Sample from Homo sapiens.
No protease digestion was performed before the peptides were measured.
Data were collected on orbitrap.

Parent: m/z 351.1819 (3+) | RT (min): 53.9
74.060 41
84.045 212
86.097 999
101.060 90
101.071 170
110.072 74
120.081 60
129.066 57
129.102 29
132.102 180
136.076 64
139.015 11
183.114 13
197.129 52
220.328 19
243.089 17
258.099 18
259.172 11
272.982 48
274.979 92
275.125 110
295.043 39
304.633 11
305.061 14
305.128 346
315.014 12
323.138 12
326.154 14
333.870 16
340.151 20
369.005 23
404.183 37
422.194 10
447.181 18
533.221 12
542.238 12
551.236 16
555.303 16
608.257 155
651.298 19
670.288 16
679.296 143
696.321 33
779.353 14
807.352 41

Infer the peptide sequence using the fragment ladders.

Neutral mass 1050.524 Da (precursor m/z 351.1819, 3+).

Reading the b ions from the N-terminus, with a proton (1.007) as the start:
b2 275.125: +274.118 = a mass that would fit H + H
b3 422.194: +147.069 = F
b4 551.236: +129.042 = E
b5 608.257: +57.021 = G
b6 679.296: +71.039 = A
b7 807.352: +128.056 = Q
What is left from the last b ion to MH+ less water: 226.17 = a mass that would fit L/I + L/I

So far the sequence reads [274.118 Da]FEGAQ[226.17 Da], with masses in place of the unread parts.

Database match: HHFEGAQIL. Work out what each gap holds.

274.118 Da is HH, whose residues add up to 274.118.
226.17 Da is IL, whose residues add up to 226.168.
Its calculated mass is 1050.525 Da, and the precursor gives 1050.524.

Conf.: 99%
Peak identities:
84.045 → Imm-E-H2O
86.097 → Imm-L/I
101.071 → Imm-Q
110.072 → Imm-H
120.081 → Imm-F
129.066 → internal-GA
132.102 → y1+
275.125 → b2+
304.633 → b5++
340.151 → b6++
404.183 → b7++
422.194 → b3+
533.221 → b4-H2O+
551.236 → b4+
608.257 → b5+
651.298 → a6+
679.296 → b6+
779.353 → a7+
807.352 → b7+